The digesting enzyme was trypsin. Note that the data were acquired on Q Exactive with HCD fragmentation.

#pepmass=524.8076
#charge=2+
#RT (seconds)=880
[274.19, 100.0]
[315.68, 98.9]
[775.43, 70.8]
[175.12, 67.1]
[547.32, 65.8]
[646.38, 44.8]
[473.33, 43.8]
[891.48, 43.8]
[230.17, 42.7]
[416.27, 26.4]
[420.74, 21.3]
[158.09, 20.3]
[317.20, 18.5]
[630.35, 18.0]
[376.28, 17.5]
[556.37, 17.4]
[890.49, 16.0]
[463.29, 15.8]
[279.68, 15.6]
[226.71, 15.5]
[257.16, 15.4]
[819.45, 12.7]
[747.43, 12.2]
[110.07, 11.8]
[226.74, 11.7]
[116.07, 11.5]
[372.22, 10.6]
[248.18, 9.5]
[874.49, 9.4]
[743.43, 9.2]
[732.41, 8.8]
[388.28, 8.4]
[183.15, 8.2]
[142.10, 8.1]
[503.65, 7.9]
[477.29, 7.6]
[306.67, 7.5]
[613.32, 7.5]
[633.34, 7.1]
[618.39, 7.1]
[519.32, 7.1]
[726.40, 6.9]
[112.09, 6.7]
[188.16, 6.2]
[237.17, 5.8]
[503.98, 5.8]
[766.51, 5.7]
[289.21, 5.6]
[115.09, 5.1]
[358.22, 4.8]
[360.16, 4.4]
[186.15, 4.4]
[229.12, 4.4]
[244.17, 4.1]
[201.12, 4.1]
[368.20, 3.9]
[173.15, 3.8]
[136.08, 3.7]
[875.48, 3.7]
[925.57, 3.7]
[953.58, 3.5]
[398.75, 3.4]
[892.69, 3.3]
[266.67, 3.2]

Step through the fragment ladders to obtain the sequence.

The 2+ precursor ion, m/z 524.8076, has neutral mass 1047.601 Da.

y series | from C-terminus | start H2O + H+ (19.018):
y1 175.12: +156.10 = R
y2 274.19: +99.07 = V
y 633.34: +359.15 = an unresolved gap
y 732.41: +99.07 = V
From the last y ion up to MH+: 316.20 = S with the terminal +229.16

The b ions, taken from the N-terminus, build up from a proton (1.007):
b1 317.20: +316.19 = S with the terminal +229.16
b2 416.27: +99.07 = V
b3 547.32: +131.05 = M
b4 646.38: +99.06 = V
b5 775.43: +129.05 = E
b6 874.49: +99.06 = V
MH+ minus water minus the last b ion: 156.11 = R

The peptide [TMT6plex]-SVMVEVR is the match, with a theoretical mass of 1047.595 Da.

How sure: high
Ions assigned: 175.12 = y1 | 274.19 = y2 | 633.34 = y5 | 732.41 = y6 | 317.20 = b1 | 416.27 = b2 | 547.32 = b3 | 646.38 = b4 | 775.43 = b5 | 874.49 = b6 | 158.09 = y1-NH3 | 257.16 = y2-NH3 | 289.21 = a1 | 388.28 = a2 | 519.32 = a3 | 618.39 = a4 | 747.43 = a5 | 201.12 = int. VE-CO | 229.12 = int. VE | 360.16 = int. MVE | 112.09 = imm(R-NH3) | 230.17 = whole tag | 875.48 = b6+i